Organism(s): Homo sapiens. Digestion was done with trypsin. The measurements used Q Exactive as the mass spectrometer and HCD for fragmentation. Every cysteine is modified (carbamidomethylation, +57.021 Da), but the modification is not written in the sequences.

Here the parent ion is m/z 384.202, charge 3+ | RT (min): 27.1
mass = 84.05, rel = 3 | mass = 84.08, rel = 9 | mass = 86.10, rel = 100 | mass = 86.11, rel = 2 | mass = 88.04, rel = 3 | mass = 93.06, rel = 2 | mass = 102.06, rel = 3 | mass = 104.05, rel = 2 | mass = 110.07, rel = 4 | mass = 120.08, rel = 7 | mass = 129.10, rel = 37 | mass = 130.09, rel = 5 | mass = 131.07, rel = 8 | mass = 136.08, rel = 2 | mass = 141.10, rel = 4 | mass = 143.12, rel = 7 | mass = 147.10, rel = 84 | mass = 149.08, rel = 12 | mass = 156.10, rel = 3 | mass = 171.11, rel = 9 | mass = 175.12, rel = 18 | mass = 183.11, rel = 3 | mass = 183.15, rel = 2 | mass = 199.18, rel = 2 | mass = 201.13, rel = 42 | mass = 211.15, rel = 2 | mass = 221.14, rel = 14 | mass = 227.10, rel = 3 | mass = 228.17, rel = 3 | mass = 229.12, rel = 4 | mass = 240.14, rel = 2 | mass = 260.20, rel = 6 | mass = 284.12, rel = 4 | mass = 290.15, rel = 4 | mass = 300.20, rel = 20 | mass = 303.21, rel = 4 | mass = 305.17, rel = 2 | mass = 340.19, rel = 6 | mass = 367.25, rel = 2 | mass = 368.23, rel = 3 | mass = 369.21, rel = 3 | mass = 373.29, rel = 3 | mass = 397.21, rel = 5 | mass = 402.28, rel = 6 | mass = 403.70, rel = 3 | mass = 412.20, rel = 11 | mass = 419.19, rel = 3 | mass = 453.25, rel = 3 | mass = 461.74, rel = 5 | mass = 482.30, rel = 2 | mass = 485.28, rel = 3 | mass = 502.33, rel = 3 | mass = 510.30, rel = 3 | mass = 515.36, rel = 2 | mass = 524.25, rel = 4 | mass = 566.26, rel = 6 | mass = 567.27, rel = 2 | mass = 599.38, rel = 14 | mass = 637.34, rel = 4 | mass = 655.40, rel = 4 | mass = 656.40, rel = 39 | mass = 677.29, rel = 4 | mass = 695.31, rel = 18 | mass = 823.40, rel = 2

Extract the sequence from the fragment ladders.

Since the precursor at m/z 384.202 has charge 3+, its neutral mass is 1149.584 Da.

In the y series, reading runs from the C-terminus and begins at water plus a proton (19.018):
y1 175.12: +156.10 = R
y2 290.15: +115.03 = D
y3 419.19: +129.04 = E
y4 566.26: +147.07 = F
y5 695.31: +129.05 = E
y6 823.40: +128.09 = K
What remains between the final y ion and the whole peptide (MH+)? 327.19 = residues left unassigned

Reading, N- to C-terminus: {327.19}KEFEDR (unresolved stretches are given as masses).

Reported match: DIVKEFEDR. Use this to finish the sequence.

DIV weighs 327.179, for the gap of 327.19.
Whole peptide: calculated 1149.567 Da, measured 1149.584.

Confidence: very high
Matched peaks: 175.12 [y1]; 290.15 [y2]; 419.19 [y3]; 566.26 [y4]; 695.31 [y5]; 823.40 [y6]; 412.20 [y6(2+)]; 461.74 [y7(2+)]; 229.12 [b2]; 677.29 [y5-H2O]; 403.70 [y6-NH3(2+)]; 88.04 [a1]; 201.13 [a2]; 300.20 [a3]; 228.17 [internal VK]; 84.05 [immonium E-H2O]; 84.08 [immonium K-NH3]; 86.10 [immonium L/I]; 102.06 [immonium E]; 120.08 [immonium F]